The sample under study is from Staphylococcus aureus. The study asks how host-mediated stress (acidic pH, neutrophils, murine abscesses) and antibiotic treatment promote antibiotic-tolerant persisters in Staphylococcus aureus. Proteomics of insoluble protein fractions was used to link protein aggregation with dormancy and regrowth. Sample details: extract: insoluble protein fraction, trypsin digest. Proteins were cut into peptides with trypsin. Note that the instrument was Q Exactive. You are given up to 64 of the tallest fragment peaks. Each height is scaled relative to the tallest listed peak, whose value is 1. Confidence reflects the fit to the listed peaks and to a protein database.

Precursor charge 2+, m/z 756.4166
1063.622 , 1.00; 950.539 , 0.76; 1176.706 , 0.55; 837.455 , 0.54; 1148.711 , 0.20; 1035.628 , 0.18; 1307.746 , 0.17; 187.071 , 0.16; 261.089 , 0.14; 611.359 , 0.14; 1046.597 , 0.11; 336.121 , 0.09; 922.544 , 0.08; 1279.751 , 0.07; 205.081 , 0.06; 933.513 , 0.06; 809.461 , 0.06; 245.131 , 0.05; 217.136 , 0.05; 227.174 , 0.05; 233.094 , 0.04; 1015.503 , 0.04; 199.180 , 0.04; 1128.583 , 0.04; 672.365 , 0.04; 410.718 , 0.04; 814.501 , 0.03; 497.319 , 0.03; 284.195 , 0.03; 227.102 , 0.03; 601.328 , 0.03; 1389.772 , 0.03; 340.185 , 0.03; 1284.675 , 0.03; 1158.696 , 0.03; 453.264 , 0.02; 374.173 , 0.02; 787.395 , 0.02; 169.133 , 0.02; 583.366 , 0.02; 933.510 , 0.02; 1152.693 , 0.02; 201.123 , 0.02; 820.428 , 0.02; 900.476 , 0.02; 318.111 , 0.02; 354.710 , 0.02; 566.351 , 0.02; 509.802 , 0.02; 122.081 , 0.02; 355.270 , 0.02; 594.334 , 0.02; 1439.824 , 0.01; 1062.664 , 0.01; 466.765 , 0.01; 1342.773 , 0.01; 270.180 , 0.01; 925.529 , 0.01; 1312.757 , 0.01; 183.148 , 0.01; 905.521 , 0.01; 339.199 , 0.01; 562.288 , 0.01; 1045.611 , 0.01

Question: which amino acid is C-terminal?
That is glycine (G).

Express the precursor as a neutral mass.
The m/z less the proton mass (1.00728), all multiplied by 2, is 1510.819 Da.

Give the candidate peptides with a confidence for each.
  RLLNNPELLLMEG: 99%

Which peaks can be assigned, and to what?
  205.08 y2
  336.12 y3
  562.29 y5
  1015.50 y9
  497.32 b4
  611.36 b5
  354.71 b6(2+)
  837.46 b7
  950.54 b8
  1063.62 b9
  1176.71 b10
  1307.75 b11
  187.07 y2-H2O
  318.11 y3-H2O
  594.33 b5-NH3
  820.43 b7-NH3
  410.72 b7-NH3(2+)
  933.51 b8-NH3
  466.77 b8-H2O(2+)
  1045.61 b9-H2O
  1046.60 b9-NH3
  1158.70 b10-H2O
  583.37 a5
  809.46 a7
  922.54 a8
  1035.63 a9
  1148.71 a10
  1279.75 a11
  199.18 internal-LL-CO
  217.14 internal-LM-CO
  227.10 internal-PE
  227.17 internal-LL
  233.09 internal-ME-CO
  245.13 internal-LM
  261.09 internal-ME
  340.19 internal-PEL
  374.17 internal-LME
  566.35 internal-PELLL

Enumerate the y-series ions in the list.
y2, y3, y5 and y9.

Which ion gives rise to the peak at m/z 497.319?
That's b4 at m/z 497.319, in other words the first 4 residues (RLLN), charge 1+.

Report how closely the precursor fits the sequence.
Calc. m/z 756.4162, error +0.6 ppm.